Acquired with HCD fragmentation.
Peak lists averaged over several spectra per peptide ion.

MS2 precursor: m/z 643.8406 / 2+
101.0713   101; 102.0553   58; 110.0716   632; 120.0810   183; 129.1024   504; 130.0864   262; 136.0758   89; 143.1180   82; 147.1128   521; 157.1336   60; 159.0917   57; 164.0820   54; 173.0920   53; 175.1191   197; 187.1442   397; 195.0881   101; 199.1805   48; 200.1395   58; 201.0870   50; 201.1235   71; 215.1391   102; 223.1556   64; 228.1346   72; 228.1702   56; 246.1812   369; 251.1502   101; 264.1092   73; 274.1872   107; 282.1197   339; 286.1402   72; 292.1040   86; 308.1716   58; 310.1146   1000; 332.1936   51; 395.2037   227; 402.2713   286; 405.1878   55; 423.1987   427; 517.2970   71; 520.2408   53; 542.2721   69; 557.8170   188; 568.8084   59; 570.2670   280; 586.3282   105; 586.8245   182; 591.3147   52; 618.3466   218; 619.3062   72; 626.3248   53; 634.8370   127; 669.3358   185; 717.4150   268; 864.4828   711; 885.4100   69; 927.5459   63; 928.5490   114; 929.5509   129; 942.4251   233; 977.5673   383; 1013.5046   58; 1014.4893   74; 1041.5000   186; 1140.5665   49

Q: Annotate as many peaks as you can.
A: 147.1128 is y1, 246.1812 is y2, 402.2713 is y4, 517.2970 is y5, 618.3466 is y6, 717.4150 is y7, 864.4828 is y8, 977.5673 is y9, 557.8170 is y10++, 586.3282 is y11++, 310.1146 is b3, 423.1987 is b4, 570.2670 is b5, 669.3358 is b6, 885.4100 is b8, 942.4251 is b9, 1041.5000 is b10, 1140.5665 is b11, 129.1024 is y1-H2O, 130.0864 is y1-NH3, 228.1702 is y2-H2O, 292.1040 is b3-H2O, 405.1878 is b4-H2O, 282.1197 is a3, 395.2037 is a4, 542.2721 is a5, 1013.5046 is a10, 634.8370 is precursor-H2O++, 195.0881 is internal GH, 201.1235 is internal VT, 223.1556 is internal HL-CO, 251.1502 is internal HL, 308.1716 is internal GHL, 110.0716 is Imm-H, 120.0810 is Imm-F

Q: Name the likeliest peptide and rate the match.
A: N(+0.98)GHLFVTDGVVK
Assignment confidence: 0.99

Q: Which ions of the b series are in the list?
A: b3, b4, b5, b6, b8, b9, b10 and b11.

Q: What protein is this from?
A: Queuine tRNA-ribosyltransferase (tgt, P0A847), residues 274 to 285.

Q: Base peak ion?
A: mz=310.1146; ion=b3; description=the first 3 residues (NGH), charge 1+

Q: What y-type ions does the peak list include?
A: y1, y2, y4, y5, y6, y7, y8, y9, y10 and y11.